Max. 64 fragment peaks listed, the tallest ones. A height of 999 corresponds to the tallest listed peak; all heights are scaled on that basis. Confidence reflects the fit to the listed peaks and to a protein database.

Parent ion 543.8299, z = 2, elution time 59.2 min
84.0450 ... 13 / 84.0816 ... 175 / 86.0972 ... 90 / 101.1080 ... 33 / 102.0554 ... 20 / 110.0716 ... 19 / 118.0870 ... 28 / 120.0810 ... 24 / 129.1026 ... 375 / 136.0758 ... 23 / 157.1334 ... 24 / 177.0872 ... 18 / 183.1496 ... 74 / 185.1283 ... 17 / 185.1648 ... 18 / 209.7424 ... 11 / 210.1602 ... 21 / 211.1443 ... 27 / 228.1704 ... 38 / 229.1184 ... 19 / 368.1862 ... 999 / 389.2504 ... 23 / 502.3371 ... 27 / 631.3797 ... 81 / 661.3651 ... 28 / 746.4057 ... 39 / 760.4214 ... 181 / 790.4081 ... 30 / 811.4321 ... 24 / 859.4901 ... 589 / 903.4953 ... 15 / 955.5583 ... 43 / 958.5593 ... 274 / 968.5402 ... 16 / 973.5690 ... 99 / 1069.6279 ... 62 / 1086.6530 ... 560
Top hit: KVVEELTRI
Chance of being right: 99%
Mods: none
Chemical formula: C48H87N13O15
Theoretical neutral mass: 1085.6445 Da
Backbone bonds with an ion: 7 of 8
From protein: DNA damage-binding protein 1 (DDB1, Q16531)
Position in protein: 1131-1139
Stretches of unproven order: T7-R8
Peak labels: 84.0450 [E-18 immonium], 84.0816 [K-17 immonium], 86.0972 [L/I immonium], 101.1080 [a1], 102.0554 [E immonium], 210.1602 [b2-18], 211.1443 [b2-17], 228.1704 [b2], 389.2504 [y3], 502.3371 [y4], 631.3797 [y5], 760.4214 [y6], 859.4901 [y7], 955.5583 [b8], 958.5593 [y8], 1086.6530 [p]

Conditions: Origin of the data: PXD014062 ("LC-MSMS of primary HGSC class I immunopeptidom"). Origin (species): Homo sapiens. The experiment did not involve protease digestion of the sample. For these measurements the instrument was Q Exactive HF.